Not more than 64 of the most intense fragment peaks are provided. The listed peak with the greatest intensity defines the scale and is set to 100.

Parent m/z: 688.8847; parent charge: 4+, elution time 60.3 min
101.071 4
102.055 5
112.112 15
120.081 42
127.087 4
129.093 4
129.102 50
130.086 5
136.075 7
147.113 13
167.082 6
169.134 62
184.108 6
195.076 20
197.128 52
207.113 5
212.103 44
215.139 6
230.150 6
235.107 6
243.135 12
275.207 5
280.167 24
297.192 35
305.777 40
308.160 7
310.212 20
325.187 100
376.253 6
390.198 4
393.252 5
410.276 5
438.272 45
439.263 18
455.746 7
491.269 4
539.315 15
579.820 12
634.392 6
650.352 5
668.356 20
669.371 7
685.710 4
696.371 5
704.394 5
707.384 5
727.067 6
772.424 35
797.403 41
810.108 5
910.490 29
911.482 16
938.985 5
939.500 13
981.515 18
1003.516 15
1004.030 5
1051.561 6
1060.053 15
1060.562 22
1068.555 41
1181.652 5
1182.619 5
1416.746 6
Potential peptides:
1. (+26)-QGLLPVLESFKVSFLSALEEYTKK: good, 90%
Modified residues: an acetaldehyde adduct on the N-terminus
Theoretical neutral mass: 2751.5099 Da
Mass error: -0.1 ppm
Bonds covered: 15 of 23
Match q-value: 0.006
From protein: Apolipoprotein A-I (APOA1, P02647)
Precursor neutral mass: 2751.510 Da
Annotation: b3 (325.187) | internal PV-CO (169.134) | internal PV (197.128) | y1-H2O (129.102) | b4 (438.272) | b2 (212.103) | F immonium (120.081) | y9 (1068.555) | y6 (797.403) | y20+++ (772.424) | a3 (297.192) | y7 (910.490) | y18++ 13C (1060.562) | internal LPV (310.212) | y5 (668.356) | b2-NH3 (195.076) | y8 (981.515) | y4 (539.315) | y17++ (1003.516) | y18++ (1060.053) | y1 (147.113) | internal LE (243.135) | y7++ (455.746) | Y immonium (136.075) | b3-NH3 (308.160) | b6 (634.392) | internal SF (235.107) | internal LE-CO (215.139) | y18-NH3++ (1051.561) | a2 (184.108) | internal TK (230.150) | y3 (376.253) | E immonium (102.055) | a4 (410.276) | y10 (1181.652) | internal SF-CO (207.113) | y1-NH3 (130.086) | y5-H2O (650.352) | y21+++ (810.108) | b13-NH3++ (704.394) | y2 (275.207) | a1 (127.087) | y6-H2O++ (390.198) | Q immonium (101.071) | y8++ (491.269)

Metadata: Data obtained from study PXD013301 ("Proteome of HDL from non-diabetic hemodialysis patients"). The sample material stems from Homo sapiens. Conditions of this sample: material: HDL from plasma; clinical group: hemodialysis, non-diabetic. Proteins were subjected to digestion with trypsin. Spectra were acquired on Q Exactive.